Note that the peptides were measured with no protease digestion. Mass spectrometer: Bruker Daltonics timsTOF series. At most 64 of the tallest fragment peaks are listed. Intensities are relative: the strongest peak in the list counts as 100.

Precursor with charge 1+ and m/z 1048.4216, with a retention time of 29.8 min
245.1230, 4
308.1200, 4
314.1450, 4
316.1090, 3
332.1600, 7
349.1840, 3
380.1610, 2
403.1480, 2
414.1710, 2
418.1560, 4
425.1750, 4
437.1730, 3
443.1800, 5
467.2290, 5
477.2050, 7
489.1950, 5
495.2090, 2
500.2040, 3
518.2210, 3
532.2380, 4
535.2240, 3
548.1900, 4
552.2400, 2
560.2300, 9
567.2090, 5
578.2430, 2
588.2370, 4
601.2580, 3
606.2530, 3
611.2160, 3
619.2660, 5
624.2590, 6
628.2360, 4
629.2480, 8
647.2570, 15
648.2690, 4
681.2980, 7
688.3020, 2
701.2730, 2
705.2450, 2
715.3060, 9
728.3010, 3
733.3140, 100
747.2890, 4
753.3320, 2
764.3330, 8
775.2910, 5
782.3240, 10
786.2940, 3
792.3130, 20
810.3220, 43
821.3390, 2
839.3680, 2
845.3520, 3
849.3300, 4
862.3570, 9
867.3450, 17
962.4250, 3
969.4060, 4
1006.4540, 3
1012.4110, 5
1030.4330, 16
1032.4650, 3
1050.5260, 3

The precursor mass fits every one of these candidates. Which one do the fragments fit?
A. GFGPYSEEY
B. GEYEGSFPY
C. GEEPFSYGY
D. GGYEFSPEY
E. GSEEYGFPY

C

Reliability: 0.99
Ions assigned:
733.3140,y6
810.3220,b7
792.3130,b7-H2O
867.3450,b8
647.2570,b6
782.3240,a7
560.2300,b5
862.3570,y7
715.3060,y6-H2O
629.2480,b6-H2O
332.1600,int PFS
489.1950,y4
619.2660,a6
532.2380,a5
314.1450,int PFS-H2O
849.3300,b8-H2O
648.2690,b6 isotope
308.1200,int SYG
245.1230,int PF
316.1090,b3
552.2400,int PFSYG